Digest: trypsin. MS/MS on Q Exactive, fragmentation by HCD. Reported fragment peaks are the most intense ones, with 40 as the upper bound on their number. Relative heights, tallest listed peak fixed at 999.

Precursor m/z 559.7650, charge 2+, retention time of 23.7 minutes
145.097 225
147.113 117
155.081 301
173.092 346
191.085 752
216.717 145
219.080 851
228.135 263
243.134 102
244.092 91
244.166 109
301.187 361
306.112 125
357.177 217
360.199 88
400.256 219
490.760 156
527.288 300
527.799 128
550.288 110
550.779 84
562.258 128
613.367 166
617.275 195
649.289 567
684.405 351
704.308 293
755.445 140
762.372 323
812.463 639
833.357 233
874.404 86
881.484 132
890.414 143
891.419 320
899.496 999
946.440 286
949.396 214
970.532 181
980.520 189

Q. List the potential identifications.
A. TALESPEEDK [99%]

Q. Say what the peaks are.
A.
y1 +K: 147.113
y5: 617.275
y6 +S: 704.308
y7 +E: 833.357
y8 +L: 946.440
b2 +TA: 173.092
b2-H2O: 155.081
a2: 145.097
Likely interfering peptide: LNELSSDANR, 2+, precursor 559.78. Ions: b2 228.135, b3 357.177, y3 360.199, y5 562.258, y6 649.289, y7 762.372, y8 891.419